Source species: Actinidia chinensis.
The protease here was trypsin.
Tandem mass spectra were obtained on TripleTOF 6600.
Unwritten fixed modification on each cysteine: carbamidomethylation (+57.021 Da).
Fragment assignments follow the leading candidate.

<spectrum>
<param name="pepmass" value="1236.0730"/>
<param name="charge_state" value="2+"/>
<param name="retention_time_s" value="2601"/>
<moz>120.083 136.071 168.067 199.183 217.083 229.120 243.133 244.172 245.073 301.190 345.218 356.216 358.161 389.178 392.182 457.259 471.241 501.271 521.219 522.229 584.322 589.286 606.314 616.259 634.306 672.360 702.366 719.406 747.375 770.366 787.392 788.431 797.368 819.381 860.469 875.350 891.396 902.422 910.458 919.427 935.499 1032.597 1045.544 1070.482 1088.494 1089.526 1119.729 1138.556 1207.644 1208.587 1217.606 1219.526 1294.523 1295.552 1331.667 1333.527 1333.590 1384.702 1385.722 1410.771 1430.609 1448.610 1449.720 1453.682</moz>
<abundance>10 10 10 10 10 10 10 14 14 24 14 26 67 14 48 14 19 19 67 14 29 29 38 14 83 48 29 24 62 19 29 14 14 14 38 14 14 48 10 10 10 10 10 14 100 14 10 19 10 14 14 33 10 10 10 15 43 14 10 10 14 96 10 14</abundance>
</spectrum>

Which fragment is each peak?
y3	301.19
y7	672.36
y8	787.39
y9	902.42
y10	1088.49
y11	1219.53
y12	1333.59
y13	1448.61
y16(2+)	919.43
b3	392.18
b4	521.22
b5	634.31
b7	860.47
b9	1138.56
y8-17	770.37
y10-18	1070.48
y13-18	1430.61
a5	606.31
LD internal	229.12
EL internal	243.13
ELI internal	356.22
LDE internal	358.16
LDEL internal	471.24

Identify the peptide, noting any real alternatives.
YLDELILYDNMWDDGNSLGPK (99%)